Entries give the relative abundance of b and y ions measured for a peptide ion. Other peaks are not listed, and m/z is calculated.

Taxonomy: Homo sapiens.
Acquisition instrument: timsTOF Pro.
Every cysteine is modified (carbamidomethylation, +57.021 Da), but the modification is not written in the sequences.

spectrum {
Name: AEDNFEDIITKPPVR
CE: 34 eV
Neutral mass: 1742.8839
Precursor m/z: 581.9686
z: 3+
405.7634 ... 48 = y7(2+)
462.3055 ... 52 = y8(2+)
468.2929 ... 100 = y4
596.3879 ... 36 = y5
697.4355 ... 34 = y6
714.8959 ... 39 = y12(2+)
772.4094 ... 50 = y13(2+)
810.5196 ... 30 = y7
923.6036 ... 31 = y8
1038.6306 ... 15 = y9
}

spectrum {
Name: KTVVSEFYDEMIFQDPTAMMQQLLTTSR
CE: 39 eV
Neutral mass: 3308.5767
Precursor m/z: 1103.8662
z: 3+
363.1987 ... 63 = y3
464.2463 ... 100 = y4
473.7694 ... 64 = y8(2+)
515.3188 ... 14 = b5
577.3304 ... 67 = y5
644.3614 ... 67 = b6
665.3052 ... 69 = b11(2+)
690.4145 ... 57 = y6
721.8472 ... 62 = b12(2+)
739.3787 ... 86 = y13(2+)
796.8922 ... 57 = y14(2+)
818.4730 ... 55 = y7
859.4107 ... 51 = b14(2+)
860.9214 ... 55 = y15(2+)
916.9242 ... 44 = b15(2+)
934.4557 ... 22 = y16(2+)
946.5316 ... 21 = y8
954.4931 ... 60 = b8
1051.4930 ... 72 = b18(2+)
1117.0132 ... 62 = b19(2+)
1182.5334 ... 53 = b20(2+)
1198.5626 ... 34 = b10
1208.6125 ... 40 = y10
1246.5627 ... 53 = b21(2+)
1310.5920 ... 45 = b22(2+)
1329.6031 ... 14 = b11
1367.1340 ... 42 = b23(2+)
1441.6559 ... 7 = y24(2+)
1442.6873 ... 45 = b12
1477.7501 ... 30 = y13
}

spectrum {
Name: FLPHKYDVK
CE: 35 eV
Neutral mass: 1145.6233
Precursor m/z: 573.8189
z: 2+
246.1812 ... 47 = y2
524.2715 ... 55 = y4
623.3664 ... 36 = b5
652.3665 ... 57 = y5
789.4254 ... 84 = y6
886.4781 ... 100 = y7
901.4567 ... 24 = b7
}

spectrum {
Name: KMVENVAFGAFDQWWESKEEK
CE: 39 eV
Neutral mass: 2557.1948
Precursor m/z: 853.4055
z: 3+
488.2537 ... 44 = b4
597.8024 ... 76 = b11(2+)
620.3250 ... 44 = y5
749.3676 ... 75 = y6
772.4022 ... 27 = b7
812.3848 ... 59 = b14(2+)
929.4258 ... 100 = y15(2+)
935.4469 ... 31 = y7
976.4921 ... 14 = b9
1047.5292 ... 31 = b10
1121.5262 ... 42 = y8
1623.7625 ... 41 = b14
}

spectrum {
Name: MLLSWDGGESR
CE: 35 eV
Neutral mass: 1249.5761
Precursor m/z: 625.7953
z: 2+
245.1318 ... 15 = b2
262.1510 ... 44 = y2
358.2159 ... 38 = b3
448.2150 ... 54 = y4
505.2365 ... 39 = y5
620.2634 ... 100 = y6
631.3272 ... 58 = b5
746.3542 ... 28 = b6
806.3428 ... 42 = y7
893.3748 ... 55 = y8
989.4397 ... 5 = b9
1006.4589 ... 71 = y9
1119.5430 ... 34 = y10
}

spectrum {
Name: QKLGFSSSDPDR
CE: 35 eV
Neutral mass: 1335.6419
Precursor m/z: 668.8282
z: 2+
370.2449 ... 74 = b3
387.1987 ... 100 = y3
427.2664 ... 69 = b4
502.2256 ... 35 = y4
589.2576 ... 59 = y5
661.3668 ... 53 = b6
676.2897 ... 51 = y6
763.3217 ... 65 = y7
910.3901 ... 40 = y8
950.4578 ... 64 = b9
967.4116 ... 48 = y9
1080.4956 ... 45 = y10
}